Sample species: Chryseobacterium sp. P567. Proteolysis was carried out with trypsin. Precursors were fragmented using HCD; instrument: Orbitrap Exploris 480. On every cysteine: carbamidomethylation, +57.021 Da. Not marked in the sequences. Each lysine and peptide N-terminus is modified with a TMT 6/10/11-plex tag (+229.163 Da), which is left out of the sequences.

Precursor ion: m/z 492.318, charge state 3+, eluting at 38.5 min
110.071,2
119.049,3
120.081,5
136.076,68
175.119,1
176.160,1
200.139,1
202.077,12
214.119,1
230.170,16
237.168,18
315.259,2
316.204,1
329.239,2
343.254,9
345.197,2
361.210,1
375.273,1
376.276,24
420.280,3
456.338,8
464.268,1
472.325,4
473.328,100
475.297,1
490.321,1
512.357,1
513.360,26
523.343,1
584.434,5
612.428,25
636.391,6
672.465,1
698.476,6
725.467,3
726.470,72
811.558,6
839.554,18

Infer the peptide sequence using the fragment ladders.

The precursor at m/z 492.318 with charge 3+ has a neutral mass of 1473.932 Da.

Take water plus a proton (19.018) as the start and read the y series from the C-terminus:
y1 376.276: +357.258 = K(+229.16)
y2 473.328: +97.052 = P
y3 636.391: +163.063 = Y
Spacing between the final y ion and MH+: 838.55 = an open gap

b fragments, read from the N-terminus, starting with one proton (1.007):
b1 343.254: +342.247 = L/I with the terminal +229.16
b2 456.338: +113.084 = L/I
b3 513.360: +57.022 = G
b4 612.428: +99.068 = V
b5 726.470: +114.042 = N
b6 839.554: +113.084 = L/I
From the final b ion to the full peptide (MH+, water subtracted): 617.37 = an open gap

Peptide match LIGVNLYPK; calc. mass 1473.932 Da. The steps do not tell L from I, so the letters chosen there are not shown by the ladders.

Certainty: 99%
Identified fragments: 376.276 [y(1)+], 473.328 [y(2)+], 237.168 [y(2)++], 636.391 [y(3)+], 343.254 [b(1)+], 456.338 [b(2)+], 513.360 [b(3)+], 612.428 [b(4)+], 726.470 [b(5)+], 839.554 [b(6)+], 315.259 [a(1)+], 584.434 [a(4)+], 698.476 [a(5)+], 811.558 [a(6)+], 214.119 [internal VN], 136.076 [imm. Y], 230.170 [whole tag]